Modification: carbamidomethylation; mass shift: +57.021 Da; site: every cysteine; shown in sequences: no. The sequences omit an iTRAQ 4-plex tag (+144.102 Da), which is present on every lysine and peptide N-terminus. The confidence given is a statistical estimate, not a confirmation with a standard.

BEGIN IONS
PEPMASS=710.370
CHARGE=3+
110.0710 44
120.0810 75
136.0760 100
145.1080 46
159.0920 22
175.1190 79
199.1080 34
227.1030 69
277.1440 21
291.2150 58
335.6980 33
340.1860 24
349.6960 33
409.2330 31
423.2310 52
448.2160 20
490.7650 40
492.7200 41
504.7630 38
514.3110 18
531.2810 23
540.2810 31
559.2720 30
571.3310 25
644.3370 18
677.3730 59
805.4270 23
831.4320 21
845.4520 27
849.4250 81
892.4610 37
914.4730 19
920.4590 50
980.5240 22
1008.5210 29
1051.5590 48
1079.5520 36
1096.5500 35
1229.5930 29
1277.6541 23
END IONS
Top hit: LQQGYN(+0.98)AIGFSQGGQFLR
Certainty: 98%
Lower-ranked matches: n/a
Modifications: deamidation on N6
Elemental formula: C93[13C]3H145N26[15N]O28
Calculated mass: 2128.0823 Da
Matched intensity: 41%
Cleavages seen: 9 of 17
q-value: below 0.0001
Observed mass: 2128.088 Da
Residues whose order the peaks leave open: L1-Q3, Y5-N6, G9-F10, G13-L17
What each peak is: 120.08 -> imm. F; 136.08 -> imm. Y; 145.11 -> intact tag; 175.12 -> y1; 514.31 -> b3; 571.33 -> b4; 677.37 -> y6; 805.43 -> y7; 849.43 -> b6; 892.46 -> y8; 920.46 -> b7; 1096.55 -> y10

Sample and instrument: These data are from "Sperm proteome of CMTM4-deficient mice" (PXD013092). Sample: Mus musculus. The digesting enzyme was trypsin. Spectra from Q Exactive.